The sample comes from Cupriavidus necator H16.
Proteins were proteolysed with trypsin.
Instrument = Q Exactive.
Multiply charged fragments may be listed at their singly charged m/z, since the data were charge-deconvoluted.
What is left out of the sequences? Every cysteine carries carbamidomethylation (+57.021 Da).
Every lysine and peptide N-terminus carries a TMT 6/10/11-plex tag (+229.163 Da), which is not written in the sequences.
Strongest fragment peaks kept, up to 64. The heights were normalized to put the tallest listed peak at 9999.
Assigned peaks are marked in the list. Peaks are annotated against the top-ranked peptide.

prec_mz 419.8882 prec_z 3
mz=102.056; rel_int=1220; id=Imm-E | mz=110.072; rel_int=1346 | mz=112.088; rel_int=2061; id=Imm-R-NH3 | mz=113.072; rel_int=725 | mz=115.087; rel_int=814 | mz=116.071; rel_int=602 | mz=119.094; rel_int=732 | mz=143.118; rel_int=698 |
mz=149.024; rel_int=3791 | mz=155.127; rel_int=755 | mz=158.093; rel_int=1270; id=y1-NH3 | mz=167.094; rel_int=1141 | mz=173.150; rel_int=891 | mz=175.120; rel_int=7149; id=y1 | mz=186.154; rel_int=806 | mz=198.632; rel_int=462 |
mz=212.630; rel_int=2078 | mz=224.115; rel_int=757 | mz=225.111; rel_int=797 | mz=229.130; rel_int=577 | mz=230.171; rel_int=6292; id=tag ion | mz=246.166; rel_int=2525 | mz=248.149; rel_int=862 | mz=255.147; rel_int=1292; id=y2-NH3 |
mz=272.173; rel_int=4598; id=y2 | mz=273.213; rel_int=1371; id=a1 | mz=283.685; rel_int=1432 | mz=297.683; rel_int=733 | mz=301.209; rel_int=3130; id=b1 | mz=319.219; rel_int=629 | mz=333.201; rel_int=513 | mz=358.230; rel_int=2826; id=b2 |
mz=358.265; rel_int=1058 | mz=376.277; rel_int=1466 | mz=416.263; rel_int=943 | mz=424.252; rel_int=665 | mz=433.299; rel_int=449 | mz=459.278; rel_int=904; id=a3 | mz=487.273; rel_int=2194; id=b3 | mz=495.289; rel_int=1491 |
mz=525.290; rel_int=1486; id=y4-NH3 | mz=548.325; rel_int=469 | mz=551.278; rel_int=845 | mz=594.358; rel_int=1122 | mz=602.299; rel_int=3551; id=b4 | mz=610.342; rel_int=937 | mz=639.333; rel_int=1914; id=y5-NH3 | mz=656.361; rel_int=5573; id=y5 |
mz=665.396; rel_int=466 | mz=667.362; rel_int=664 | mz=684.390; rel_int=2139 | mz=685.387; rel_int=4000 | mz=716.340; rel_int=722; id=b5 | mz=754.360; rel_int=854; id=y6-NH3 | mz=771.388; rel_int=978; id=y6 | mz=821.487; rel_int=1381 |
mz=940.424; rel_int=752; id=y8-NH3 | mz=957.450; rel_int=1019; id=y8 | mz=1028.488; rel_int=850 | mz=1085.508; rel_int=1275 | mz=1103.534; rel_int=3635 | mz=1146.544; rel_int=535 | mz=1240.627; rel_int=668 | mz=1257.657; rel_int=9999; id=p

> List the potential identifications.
{"AGEDNNRPR": "high"}